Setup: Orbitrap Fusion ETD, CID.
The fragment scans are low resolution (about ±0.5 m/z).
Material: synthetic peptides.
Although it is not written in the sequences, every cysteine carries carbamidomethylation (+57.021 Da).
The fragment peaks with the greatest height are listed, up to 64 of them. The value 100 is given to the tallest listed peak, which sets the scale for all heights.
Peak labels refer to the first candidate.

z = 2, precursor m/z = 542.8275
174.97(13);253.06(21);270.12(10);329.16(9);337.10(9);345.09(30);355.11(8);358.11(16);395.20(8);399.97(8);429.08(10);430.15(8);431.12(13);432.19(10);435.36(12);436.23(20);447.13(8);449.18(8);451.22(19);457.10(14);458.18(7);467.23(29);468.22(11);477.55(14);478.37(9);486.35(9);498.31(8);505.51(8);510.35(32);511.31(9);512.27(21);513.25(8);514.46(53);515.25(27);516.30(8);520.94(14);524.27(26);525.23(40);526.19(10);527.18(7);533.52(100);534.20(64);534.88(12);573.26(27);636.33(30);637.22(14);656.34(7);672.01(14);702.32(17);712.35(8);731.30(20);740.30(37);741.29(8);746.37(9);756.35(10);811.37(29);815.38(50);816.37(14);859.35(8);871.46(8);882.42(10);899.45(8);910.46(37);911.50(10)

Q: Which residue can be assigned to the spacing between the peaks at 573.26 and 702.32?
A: Measured gap 129.06 versus residue mass 129.04: a match to glutamate (E).

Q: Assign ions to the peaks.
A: 174.97 y1 | 345.09 y3 | 573.26 y5 | 702.32 y6 | 815.38 y7 | 486.35 y8^2 | 270.12 b2 | 512.27 b4 | 740.30 b6 | 811.37 b7 | 910.46 b8 | 253.06 b2-NH3 | 355.11 a3 | 712.35 a6 | 882.42 a8 | 533.52 prec-H2O^2 | 513.25 b4 isotope | 741.29 b6 isotope | 816.37 y7 isotope | 911.50 b8 isotope

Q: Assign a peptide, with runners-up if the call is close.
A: LRIEVEAVR, probability 99%

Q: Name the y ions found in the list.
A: y1, y3, y5, y6, y7 and y8.

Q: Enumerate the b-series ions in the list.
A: b2, b4, b6, b7 and b8.

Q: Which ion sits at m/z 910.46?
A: At m/z 910.46: b8, corresponding to the first 8 residues (LRIEVEAV), charge 1+.